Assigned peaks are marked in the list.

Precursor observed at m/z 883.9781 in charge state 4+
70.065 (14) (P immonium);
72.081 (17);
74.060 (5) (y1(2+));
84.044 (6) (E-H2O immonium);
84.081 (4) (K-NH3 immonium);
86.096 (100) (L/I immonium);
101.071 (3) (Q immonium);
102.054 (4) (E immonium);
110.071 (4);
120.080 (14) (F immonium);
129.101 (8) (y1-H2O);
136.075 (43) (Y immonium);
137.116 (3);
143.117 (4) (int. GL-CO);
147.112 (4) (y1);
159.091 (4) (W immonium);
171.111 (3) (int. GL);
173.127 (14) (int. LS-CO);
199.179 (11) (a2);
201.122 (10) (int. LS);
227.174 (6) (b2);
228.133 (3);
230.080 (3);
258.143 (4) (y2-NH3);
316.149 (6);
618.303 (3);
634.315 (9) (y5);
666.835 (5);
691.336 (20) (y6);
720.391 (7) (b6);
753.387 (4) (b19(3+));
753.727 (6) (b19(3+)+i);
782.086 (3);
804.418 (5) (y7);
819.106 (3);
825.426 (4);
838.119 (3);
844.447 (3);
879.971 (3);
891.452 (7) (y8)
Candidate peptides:
1) LLSKYDPQKEAELRTWIEGLTGLSIGPDFQK | good
Molecular formula: C161H254N40O49
Error: +6.2 ppm
Protein match: Calponin-2 (CNN2, Q99439)
Taxon: Homo sapiens
Neutral mass: 3531.883 Da

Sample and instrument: Taxon: Homo sapiens. Sample details: strain: U2OS; material: cells; method: SILAC labelling, Q Exactive. Protease used: trypsin. Which fragmentation method? HCD.